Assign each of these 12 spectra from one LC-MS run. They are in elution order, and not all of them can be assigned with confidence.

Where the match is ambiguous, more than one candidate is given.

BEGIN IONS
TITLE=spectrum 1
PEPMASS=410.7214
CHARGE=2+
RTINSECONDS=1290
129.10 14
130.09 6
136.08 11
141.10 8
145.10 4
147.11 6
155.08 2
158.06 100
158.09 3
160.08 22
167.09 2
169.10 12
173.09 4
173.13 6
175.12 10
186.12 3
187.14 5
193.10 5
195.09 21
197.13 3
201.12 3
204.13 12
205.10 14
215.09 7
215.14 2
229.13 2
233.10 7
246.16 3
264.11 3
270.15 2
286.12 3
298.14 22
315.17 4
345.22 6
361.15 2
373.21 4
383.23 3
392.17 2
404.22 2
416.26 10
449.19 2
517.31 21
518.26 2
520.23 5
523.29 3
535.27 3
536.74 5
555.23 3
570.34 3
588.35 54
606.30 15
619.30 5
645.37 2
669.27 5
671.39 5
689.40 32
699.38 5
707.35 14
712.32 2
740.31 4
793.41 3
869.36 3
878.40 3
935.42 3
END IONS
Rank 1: MTATAVAR (0.99)
Matched intensity: 32%
Bonds covered: 7 of 7
Organism: Chlamydomonas reinhardtii
Fragment ions:
| m/z | ion |
|---|---|
| 158.09 | y1-NH3 |
| 175.12 | y1 |
| 205.10 | a2 |
| 215.09 | b2-H2O |
| 229.13 | y2-NH3 |
| 233.10 | b2 |
| 246.16 | y2 |
| 286.12 | b3-H2O |
| 345.22 | y3 |
| 416.26 | y4 |
| 517.31 | y5 |
| 570.34 | y6-H2O |
| 588.35 | y6 |
| 671.39 | y7-H2O |
| 689.40 | y7 |

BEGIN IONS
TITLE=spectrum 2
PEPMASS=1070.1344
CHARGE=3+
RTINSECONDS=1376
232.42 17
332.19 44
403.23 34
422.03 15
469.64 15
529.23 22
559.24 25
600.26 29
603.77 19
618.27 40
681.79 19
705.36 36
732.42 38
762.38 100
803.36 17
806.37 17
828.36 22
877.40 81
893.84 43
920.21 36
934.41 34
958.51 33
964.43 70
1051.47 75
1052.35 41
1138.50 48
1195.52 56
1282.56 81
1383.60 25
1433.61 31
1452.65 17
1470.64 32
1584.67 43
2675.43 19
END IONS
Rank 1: unassigned

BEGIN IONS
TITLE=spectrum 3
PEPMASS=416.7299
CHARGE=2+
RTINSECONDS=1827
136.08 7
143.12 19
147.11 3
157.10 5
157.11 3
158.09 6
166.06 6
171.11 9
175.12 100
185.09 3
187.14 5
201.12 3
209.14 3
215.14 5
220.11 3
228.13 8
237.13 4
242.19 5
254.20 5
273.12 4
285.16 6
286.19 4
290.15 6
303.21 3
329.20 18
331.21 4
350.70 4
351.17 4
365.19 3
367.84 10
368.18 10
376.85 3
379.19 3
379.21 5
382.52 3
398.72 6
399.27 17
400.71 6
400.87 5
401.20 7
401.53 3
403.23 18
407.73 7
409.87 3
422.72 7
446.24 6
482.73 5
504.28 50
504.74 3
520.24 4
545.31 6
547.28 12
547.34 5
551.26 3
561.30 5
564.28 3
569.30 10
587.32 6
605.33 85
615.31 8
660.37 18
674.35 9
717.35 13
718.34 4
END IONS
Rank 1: GGLTTIDR (0.85)
Matched intensity: 55%
Bonds covered: 5 of 7
Fragment ions:
| m/z | ion |
|---|---|
| 143.12 | internal GL-CO |
| 157.11 | y1-H2O |
| 158.09 | y1-NH3 |
| 171.11 | internal GL |
| 175.12 | y1 |
| 187.14 | internal LT-CO |
| 215.14 | internal LT |
| 228.13 | b3 |
| 273.12 | y2-NH3 |
| 290.15 | y2 |
| 350.70 | y6-H2O++ |
| 379.21 | y7-H2O++ |
| 403.23 | y3 |
| 407.73 | precursor-H2O++ |
| 504.28 | y4 |
| 587.32 | y5-H2O |
| 605.33 | y5 |

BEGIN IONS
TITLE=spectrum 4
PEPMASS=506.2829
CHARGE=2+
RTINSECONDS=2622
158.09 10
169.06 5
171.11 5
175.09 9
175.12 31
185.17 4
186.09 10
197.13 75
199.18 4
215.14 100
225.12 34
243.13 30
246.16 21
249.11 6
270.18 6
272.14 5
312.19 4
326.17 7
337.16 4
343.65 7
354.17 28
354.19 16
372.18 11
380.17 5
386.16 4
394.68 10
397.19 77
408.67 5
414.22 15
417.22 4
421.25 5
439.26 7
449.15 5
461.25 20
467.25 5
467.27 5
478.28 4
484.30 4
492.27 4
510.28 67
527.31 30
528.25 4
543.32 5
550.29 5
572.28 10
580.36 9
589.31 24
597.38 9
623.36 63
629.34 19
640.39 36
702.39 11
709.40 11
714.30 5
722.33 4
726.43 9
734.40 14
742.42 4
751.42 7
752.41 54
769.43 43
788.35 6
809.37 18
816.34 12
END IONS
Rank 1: LELQPQGAR (0.35)
Fragment ions:
| m/z | ion |
|---|---|
| 158.09 | y1-NH3 |
| 175.12 | y1 |
| 215.14 | a2 |
| 225.12 | b2-H2O |
| 243.13 | b2 |
| 246.16 | y2 |
| 467.25 | b4-NH3 |
| 752.41 | y7-NH3 |
| 769.43 | y7 |

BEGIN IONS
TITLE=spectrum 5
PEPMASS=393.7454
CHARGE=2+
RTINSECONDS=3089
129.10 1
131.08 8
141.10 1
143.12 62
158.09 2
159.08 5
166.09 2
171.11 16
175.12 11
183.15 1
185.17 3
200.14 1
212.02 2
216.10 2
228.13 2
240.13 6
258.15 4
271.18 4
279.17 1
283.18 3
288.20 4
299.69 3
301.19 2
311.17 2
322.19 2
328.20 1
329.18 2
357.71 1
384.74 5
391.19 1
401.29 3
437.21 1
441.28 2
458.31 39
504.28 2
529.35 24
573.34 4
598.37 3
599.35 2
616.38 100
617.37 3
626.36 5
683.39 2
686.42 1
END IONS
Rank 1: GLSAGLLR (0.95)
Matched intensity: 88%
Bonds covered: 6 of 7
Organism: Chlamydomonas reinhardtii
Fragment ions:
| m/z | ion |
|---|---|
| 131.08 | internal SA-CO |
| 143.12 | a2 |
| 158.09 | y1-NH3 |
| 159.08 | internal SA |
| 171.11 | b2 |
| 175.12 | y1 |
| 216.10 | internal SAG |
| 240.13 | b3-H2O |
| 258.15 | b3 |
| 271.18 | y2-NH3 |
| 288.20 | y2 |
| 299.69 | y6-H2O++ |
| 301.19 | a4 |
| 311.17 | b4-H2O |
| 329.18 | b4 |
| 384.74 | precursor-H2O++ |
| 401.29 | y3 |
| 441.28 | y4-NH3 |
| 458.31 | y4 |
| 529.35 | y5 |
| 598.37 | y6-H2O |
| 599.35 | y6-NH3 |
| 616.38 | y6 |

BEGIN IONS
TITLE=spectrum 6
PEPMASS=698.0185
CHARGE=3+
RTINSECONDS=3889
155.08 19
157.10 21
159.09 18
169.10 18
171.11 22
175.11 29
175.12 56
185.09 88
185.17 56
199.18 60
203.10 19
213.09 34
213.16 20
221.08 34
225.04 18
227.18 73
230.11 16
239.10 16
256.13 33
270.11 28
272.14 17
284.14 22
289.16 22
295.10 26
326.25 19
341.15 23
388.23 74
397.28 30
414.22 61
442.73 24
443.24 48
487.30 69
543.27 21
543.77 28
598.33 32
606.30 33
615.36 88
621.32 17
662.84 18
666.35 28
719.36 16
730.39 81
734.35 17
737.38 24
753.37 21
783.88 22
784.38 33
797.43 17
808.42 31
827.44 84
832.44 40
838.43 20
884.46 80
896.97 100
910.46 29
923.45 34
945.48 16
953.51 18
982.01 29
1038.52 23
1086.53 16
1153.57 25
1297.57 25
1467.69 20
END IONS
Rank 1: TTAPWKNEQLDAAYQEVK (0.85)
Matched intensity: 18%
Bonds covered: 5 of 17
Organism: Chlamydomonas reinhardtii
Fragment ions:
| m/z | ion |
|---|---|
| 159.09 | imm. W |
| 175.11 | a2 |
| 185.09 | b2-H2O |
| 203.10 | b2 |
| 256.13 | b3-H2O |
| 666.35 | y5 |
| 719.36 | y6-H2O |
| 737.38 | y6 |
| 808.42 | y7 |
| 910.46 | b8-H2O |
| 923.45 | y8 |
| 945.48 | y16++ |
| 1038.52 | b9-H2O |
Looks chimeric with: LLVAVSEVHRDQTSGAELGPDQVVNR (4+, m/z 698.12): y1 175.12, b2 227.18, y2 289.16, b3 326.25, y3 388.23, b4 397.28, y4 487.30, y5 615.36, y6 730.39, y7 827.44, y8 884.46

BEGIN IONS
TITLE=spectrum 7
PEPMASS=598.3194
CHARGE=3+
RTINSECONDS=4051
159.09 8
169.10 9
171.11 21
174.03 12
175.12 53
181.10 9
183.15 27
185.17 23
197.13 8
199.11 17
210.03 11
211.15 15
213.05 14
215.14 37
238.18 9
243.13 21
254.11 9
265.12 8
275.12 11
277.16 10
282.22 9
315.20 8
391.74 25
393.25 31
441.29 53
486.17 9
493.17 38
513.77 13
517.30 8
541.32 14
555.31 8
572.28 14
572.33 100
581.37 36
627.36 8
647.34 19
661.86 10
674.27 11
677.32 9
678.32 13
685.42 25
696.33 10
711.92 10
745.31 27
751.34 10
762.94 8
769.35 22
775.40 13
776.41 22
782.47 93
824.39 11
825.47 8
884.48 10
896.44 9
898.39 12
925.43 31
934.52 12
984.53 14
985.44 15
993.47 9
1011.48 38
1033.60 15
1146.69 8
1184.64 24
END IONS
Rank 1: unknown

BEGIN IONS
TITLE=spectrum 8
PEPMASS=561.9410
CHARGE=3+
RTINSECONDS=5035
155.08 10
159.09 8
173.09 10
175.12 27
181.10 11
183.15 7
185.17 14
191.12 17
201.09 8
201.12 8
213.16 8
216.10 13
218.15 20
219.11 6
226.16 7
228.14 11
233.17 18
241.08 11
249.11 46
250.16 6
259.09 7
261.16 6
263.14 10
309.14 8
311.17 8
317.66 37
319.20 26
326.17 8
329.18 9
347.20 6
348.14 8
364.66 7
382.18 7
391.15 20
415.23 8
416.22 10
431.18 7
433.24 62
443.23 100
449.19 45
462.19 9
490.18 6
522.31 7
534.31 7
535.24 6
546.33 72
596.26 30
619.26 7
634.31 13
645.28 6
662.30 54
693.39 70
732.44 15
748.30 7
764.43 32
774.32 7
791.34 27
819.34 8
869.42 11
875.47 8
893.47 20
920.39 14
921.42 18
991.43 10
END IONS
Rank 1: no reliable match

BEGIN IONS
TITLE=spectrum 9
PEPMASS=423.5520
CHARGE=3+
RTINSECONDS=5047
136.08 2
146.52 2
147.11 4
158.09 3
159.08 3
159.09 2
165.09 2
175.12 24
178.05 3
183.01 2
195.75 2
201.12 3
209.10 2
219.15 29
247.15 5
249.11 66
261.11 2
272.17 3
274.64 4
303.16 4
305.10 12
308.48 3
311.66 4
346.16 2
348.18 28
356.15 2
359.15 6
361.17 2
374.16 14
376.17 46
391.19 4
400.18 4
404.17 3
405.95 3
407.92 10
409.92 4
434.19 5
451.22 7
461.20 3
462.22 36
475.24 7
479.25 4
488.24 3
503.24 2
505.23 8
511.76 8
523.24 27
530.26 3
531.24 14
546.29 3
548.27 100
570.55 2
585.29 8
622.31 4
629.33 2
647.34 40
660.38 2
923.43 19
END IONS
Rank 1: no confident match

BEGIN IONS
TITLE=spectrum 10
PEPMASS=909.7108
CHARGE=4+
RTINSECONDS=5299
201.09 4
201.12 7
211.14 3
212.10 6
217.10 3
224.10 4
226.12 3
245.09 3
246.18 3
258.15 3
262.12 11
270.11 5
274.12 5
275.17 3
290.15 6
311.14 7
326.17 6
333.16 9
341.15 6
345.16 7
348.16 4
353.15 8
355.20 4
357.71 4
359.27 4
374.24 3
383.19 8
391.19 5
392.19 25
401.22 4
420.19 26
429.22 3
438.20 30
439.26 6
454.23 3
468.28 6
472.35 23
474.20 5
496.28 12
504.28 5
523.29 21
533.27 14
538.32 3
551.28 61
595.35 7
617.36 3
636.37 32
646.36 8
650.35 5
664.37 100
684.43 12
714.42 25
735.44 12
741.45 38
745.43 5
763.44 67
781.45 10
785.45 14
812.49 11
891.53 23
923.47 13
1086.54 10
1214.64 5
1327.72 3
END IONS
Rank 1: not identified

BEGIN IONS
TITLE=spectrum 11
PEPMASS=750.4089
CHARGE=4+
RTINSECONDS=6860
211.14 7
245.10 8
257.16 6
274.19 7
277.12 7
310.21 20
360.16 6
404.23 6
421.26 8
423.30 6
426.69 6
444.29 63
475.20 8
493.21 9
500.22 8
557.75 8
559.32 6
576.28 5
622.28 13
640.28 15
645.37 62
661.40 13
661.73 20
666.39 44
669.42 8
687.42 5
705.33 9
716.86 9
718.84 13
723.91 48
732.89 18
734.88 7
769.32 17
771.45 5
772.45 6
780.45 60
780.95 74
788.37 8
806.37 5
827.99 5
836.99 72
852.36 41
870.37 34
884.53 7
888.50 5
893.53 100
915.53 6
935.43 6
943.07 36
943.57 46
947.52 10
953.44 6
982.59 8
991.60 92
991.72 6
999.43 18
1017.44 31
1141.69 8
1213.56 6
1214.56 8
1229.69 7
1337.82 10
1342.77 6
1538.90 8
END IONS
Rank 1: no reliable match

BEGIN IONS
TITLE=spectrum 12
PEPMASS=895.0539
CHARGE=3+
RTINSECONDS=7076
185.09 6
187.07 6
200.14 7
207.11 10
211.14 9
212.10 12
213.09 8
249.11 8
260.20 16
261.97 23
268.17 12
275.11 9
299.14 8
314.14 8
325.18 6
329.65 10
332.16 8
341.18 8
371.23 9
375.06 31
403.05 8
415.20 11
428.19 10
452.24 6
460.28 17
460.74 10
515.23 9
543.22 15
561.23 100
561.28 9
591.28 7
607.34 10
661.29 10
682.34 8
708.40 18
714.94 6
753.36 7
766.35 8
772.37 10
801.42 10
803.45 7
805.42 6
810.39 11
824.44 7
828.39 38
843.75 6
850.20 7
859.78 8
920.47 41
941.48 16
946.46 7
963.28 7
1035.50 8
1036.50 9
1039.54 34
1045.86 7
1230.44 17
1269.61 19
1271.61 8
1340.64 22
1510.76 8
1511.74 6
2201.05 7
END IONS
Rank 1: unknown

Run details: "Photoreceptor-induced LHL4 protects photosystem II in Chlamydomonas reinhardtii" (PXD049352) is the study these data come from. The specimen is from Chlamydomonas reinhardtii. Digestion protease: trypsin. These spectra were measured on Orbitrap Exploris 480.